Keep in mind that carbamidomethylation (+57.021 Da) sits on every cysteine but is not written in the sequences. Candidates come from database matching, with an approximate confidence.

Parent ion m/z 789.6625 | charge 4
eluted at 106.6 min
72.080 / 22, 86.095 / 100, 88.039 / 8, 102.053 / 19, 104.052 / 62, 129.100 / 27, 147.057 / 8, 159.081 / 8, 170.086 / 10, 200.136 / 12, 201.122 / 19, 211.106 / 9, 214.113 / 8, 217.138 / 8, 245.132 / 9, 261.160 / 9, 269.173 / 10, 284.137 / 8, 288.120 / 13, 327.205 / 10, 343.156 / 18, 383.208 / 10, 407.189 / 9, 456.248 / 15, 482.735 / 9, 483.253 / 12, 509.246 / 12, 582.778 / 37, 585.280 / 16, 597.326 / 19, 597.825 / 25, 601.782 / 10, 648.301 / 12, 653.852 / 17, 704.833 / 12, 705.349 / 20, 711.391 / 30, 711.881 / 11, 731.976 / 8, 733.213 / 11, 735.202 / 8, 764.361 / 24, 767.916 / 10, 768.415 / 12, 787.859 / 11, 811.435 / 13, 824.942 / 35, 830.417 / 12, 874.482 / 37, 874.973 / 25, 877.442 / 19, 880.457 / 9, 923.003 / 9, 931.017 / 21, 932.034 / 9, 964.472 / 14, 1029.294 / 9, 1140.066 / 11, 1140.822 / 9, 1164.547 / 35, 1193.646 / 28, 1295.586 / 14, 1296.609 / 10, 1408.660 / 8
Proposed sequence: KGGAYTGEISAEMLVNLDIPWVIIGHSER (fairly high, 90%)
Modified residues: none; Calculated monoisotopic mass: 3154.6121 Da; Share of listed intensity explained: 65%; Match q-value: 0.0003; Observed mass: 3154.621 Da; Residues whose order the peaks leave open: K1-E8, A11-E12, D18-I19, P20-V22, G25-R29
Peak annotations: 86.095 (imm L/I), 104.052 (imm M), 582.778 (b12^2), 874.482 (y15^2), 824.942 (y14^2), 1164.547 (b12), 711.391 (y12^2), 1193.646 (y10), 597.825 (y10^2 M+1), 764.361 (b8), 72.080 (imm V), 931.017 (y16^2), 201.122 (internal IS), 877.442 (b9), 597.326 (y10^2), 585.280 (y5), 1295.586 (b13), 964.472 (b10), 811.435 (y7), 288.120 (internal TGE), 509.246 (b11-H2O^2), 648.301 (b13^2), 704.833 (b14^2), 768.415 (y13^2 M+1), 767.916 (y13^2), 383.208 (internal PWV), 245.132 (internal ML), 482.735 (b10^2), 217.138 (internal ML-CO), 88.039 (imm D), 1408.660 (b14), 284.137 (y5-H2O^2)

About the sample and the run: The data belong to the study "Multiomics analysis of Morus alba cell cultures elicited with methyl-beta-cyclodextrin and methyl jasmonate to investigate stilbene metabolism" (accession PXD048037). The sample under study is from Morus alba. Sample conditions: material: suspension culture cells; extract: total protein, phenol extraction, tryptic digest. Proteolysis: trypsin. MS2 spectra: CID, acquired on 6550 iFunnel Q-TOF LC/MS.